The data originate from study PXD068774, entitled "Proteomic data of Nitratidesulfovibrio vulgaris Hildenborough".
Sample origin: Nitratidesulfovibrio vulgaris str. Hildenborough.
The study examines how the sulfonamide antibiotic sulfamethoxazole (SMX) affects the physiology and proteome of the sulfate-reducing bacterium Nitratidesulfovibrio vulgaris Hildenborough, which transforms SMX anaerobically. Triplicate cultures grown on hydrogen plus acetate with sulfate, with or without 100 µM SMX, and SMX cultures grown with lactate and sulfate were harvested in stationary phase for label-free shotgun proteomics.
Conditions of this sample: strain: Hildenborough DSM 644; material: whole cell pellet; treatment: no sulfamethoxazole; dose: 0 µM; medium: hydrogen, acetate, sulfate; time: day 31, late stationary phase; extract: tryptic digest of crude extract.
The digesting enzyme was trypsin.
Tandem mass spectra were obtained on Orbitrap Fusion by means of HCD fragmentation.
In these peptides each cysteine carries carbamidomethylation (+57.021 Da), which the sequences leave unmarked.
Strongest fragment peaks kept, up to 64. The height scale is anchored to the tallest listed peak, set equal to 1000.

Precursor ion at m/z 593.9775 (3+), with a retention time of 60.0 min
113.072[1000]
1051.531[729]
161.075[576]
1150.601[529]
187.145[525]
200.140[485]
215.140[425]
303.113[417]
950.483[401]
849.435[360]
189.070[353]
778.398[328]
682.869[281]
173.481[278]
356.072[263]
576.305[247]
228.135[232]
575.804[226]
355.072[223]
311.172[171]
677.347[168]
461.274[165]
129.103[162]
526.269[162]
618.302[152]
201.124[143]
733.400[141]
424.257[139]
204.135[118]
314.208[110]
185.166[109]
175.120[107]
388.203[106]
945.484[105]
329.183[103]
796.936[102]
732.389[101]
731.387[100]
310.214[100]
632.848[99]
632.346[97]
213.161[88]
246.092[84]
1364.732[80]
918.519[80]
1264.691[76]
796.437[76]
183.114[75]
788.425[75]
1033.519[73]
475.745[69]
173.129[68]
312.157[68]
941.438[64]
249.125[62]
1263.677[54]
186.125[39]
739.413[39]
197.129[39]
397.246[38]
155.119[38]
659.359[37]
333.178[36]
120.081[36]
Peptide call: GMNITIVTTATTDKEGK
Estimated probability: 0.99
Mods: none
Molecular formula: C74H130N20O28S
Monoisotopic mass: 1778.9084 Da
Mass error: +1.3 ppm
Share of listed intensity explained: 72%
Backbone bonds with an ion: 14 of 16
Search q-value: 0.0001
Source protein: Large ribosomal subunit protein uL5 (rplE, Q72CG8)
Taxon: Nitratidesulfovibrio vulgaris
Precursor neutral mass: 1778.911 Da
Ion assignments:
113.072[1000] <none>
1051.531[729] <y10>
161.075[576] <a2>
1150.601[529] <y11>
187.145[525] <int(IT-CO)>
200.140[485] <int(NI-CO)>
215.140[425] <int(IT)>
303.113[417] <b3>
950.483[401] <y9>
849.435[360] <y8>
189.070[353] <b2>
778.398[328] <y7>
682.869[281] <y13²⁺>
173.481[278] <none>
356.072[263] <none>
576.305[247] <y5>
228.135[232] <int(NI)>
575.804[226] <y11²⁺>
355.072[223] <none>
311.172[171] <int(NIT-H2O)>
677.347[168] <y6>
461.274[165] <y4>
129.103[162] <y1-H2O>
526.269[162] <y10²⁺>
618.302[152] <none>
201.124[143] <int(VT)>
733.400[141] <none>
424.257[139] <none>
204.135[118] <y2>
314.208[110] <int(TIV)>
185.166[109] <int(IV-CO)>
175.120[107] <none>
388.203[106] <none>
945.484[105] <none>
329.183[103] <int(NIT)>
796.936[102] <y15²⁺ M+1>
732.389[101] <none>
731.387[100] <none>
310.214[100] <none>
632.848[99] <y12²⁺ M+1>
632.346[97] <y12²⁺>
213.161[88] <int(IV)>
246.092[84] <int(MN)>
1364.732[80] <y13>
918.519[80] <none>
1264.691[76] <y12 M+1>
796.437[76] <y15²⁺>
183.114[75] <int(VT-H2O)>
788.425[75] <none>
1033.519[73] <y10-H2O>
475.745[69] <y9²⁺>
173.129[68] <int(VT-CO)>
312.157[68] <none>
941.438[64] <none>
249.125[62] <none>
1263.677[54] <y12>
186.125[39] <y2-H2O>
739.413[39] <y14²⁺>
197.129[39] <int(IT-H2O)>
397.246[38] <none>
155.119[38] <none>
659.359[37] <none>
333.178[36] <y3>
120.081[36] <none>